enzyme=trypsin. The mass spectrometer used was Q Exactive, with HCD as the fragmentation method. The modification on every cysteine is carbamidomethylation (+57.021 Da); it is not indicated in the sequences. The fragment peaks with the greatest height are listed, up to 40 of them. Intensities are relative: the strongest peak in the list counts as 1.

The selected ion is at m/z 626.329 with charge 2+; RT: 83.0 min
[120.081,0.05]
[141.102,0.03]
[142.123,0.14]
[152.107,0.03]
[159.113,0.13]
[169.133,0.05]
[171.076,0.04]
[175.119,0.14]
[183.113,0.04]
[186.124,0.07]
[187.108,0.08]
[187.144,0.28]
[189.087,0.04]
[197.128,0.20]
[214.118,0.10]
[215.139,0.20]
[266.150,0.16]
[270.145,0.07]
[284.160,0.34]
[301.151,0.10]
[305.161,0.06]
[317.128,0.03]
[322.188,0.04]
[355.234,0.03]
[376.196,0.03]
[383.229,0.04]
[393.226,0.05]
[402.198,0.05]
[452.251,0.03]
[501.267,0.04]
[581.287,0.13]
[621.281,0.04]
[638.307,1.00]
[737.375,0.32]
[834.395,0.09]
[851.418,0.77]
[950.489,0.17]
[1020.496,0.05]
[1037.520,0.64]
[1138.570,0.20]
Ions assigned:
120.081	imm F
175.119	y1
183.113	b2-18
270.145	b3-18
301.151	SVN internal
305.161	y2-17
317.128	GGMA internal
322.188	y2
376.196	y7(2+)
393.226	y3
402.198	TSVN internal
501.267	b5
581.287	y5
621.281	y6-17
638.307	y6
Rank 1: VTSVNIGGMAFR
ID confidence: confident, 98%
Mods: none
Molecular formula: C54H90N16O16S
Calculated monoisotopic mass: 1250.6441 Da
Share of listed intensity explained: 31%
Bonds covered: 6 of 11
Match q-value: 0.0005
Observed mass: 1250.643 Da
Order taken from the database: V1-N5, G8-M9